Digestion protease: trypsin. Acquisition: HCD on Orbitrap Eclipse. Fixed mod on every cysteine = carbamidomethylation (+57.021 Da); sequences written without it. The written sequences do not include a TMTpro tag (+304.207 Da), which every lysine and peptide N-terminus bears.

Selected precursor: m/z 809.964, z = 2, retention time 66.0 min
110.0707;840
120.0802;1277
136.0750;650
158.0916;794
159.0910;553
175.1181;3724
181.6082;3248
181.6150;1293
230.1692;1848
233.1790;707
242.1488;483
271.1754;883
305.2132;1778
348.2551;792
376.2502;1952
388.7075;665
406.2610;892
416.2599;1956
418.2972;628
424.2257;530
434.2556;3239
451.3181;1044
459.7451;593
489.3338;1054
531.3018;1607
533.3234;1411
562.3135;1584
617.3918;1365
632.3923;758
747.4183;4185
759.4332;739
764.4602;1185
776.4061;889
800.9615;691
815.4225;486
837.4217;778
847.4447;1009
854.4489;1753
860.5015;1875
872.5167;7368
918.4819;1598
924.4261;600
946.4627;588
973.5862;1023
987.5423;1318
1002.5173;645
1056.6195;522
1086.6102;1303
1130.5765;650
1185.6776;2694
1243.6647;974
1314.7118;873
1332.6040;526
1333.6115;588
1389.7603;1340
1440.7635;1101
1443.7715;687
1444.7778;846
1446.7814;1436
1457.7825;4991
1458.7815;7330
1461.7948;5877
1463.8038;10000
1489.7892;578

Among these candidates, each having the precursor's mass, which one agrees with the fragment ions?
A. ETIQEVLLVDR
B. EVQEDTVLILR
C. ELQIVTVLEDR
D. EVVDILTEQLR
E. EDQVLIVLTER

Choice D, EVVDILTEQLR. b and y ions matched to peaks: 3 for A, 5 for B, 3 for C, 13 for D and 4 for E.

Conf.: confident, 99%
Marked peaks: 175.1181 -> y1, 416.2599 -> y3, 759.4332 -> y6, 872.5167 -> y7, 987.5423 -> y8, 1086.6102 -> y9, 1185.6776 -> y10, 434.2556 -> b1, 533.3234 -> b2, 632.3923 -> b3, 747.4183 -> b4, 860.5015 -> b5, 973.5862 -> b6, 158.0916 -> y1-NH3, 271.1754 -> y2-NH3, 1056.6195 -> b7-H2O, 1314.7118 -> b9-NH3, 406.2610 -> a1, 800.9615 -> precursor-H2O++, 305.2132 -> tag ion
Further peaks fit a co-eluting peptide: ALQFPPEGWLR, charge 2, m/z 809.46; its peaks: 489.3338 -> b2, 531.3018 -> y4, 617.3918 -> b3, 764.4602 -> b4, 854.4489 -> y7